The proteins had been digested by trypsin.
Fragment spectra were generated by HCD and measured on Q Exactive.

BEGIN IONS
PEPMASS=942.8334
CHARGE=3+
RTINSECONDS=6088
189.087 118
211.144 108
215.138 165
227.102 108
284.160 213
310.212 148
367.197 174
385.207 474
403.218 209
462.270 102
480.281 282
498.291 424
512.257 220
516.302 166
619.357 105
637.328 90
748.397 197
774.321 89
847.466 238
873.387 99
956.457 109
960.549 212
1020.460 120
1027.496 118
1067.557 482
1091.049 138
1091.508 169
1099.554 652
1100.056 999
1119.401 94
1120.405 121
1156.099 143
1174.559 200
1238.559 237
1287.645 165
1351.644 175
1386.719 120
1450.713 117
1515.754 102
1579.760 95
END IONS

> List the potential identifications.
1. STLTLIPLLGTHEVIFAFVM[Oxidation]DEHAR | secure, 99%

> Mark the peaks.
189.09 is b_2, 211.14 is int. IP, 215.14 is int. TL, 284.16 is b_3-18, 385.21 is b_4-18, 403.22 is b_4, 498.29 is b_5-18, 512.26 is y_4, 516.30 is b_5, 619.36 is int. PLLGTH, 774.32 is y_6, 873.39 is y_7, 956.46 is y_8-64, 1020.46 is y_8, 1027.50 is y_9-64, 1067.56 is y_19-64^2, 1091.05 is y_19-17^2, 1099.55 is y_19^2, 1100.06 is y_19^2 13C, 1156.10 is y_20^2, 1174.56 is y_10-64, 1238.56 is y_10, 1287.65 is y_11-64, 1351.64 is y_11, 1386.72 is y_12-64, 1450.71 is y_12, 1515.75 is y_13-64, 1579.76 is y_13

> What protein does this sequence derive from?
Glucagon-like peptide 1 receptor (Glp1r, P32301), residues 352 to 376; number of other genes with the same peptide: 1.

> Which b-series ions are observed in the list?
b2, b4 and b5.